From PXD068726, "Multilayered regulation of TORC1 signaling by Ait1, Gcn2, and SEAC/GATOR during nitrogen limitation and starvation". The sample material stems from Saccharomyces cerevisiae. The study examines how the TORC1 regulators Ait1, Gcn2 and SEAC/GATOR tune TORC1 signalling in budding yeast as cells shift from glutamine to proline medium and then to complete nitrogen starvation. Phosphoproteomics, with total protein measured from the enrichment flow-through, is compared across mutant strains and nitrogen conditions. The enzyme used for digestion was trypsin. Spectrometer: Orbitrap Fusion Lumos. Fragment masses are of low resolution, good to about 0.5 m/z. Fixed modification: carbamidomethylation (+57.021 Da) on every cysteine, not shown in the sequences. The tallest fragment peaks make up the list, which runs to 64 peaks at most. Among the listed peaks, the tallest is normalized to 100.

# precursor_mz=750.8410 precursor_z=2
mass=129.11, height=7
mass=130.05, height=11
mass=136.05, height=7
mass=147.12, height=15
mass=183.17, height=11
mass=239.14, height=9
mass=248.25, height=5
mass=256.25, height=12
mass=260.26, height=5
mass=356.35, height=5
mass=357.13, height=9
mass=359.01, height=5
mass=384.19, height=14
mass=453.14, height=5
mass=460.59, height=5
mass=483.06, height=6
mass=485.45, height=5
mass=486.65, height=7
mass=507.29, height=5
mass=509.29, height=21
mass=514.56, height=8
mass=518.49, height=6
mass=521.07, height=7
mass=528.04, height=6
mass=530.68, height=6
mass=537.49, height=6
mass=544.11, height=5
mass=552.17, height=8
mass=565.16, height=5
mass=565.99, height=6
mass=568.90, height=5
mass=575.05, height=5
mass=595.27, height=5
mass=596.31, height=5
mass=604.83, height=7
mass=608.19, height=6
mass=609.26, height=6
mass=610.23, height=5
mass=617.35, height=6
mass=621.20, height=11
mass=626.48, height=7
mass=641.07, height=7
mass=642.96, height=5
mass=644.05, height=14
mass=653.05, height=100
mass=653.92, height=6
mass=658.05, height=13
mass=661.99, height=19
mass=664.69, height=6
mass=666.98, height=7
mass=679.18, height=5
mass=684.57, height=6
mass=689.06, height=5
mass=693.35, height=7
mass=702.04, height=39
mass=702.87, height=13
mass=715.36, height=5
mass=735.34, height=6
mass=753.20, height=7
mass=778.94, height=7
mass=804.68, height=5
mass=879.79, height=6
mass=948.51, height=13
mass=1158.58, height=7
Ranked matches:
1. VRQPASNS[Phospho]GS[Phospho]PIK: 50%
2. VRQPAS[Phospho]NSGS[Phospho]PIK: 40%
3. VRQPAS[Phospho]NS[Phospho]GSPIK: 5%
Protein match: DNA replication licensing factor MCM3 (MCM3, P24279)
Position in protein: 772-784
Protein's organism: Saccharomyces cerevisiae
Identified fragments, assuming the first: 147.12 -> y1, 260.26 -> y2, 357.13 -> y3, 256.25 -> b2, 384.19 -> b3, 552.17 -> b5, 753.20 -> b7, 129.11 -> y1-H2O, 130.05 -> y1-NH3, 483.06 -> y5-H3PO4, 239.14 -> b2-NH3, 735.34 -> b7-H2O, 453.14 -> a4, 621.20 -> b6-H2O or b11++, 702.04 -> prec-H3PO4++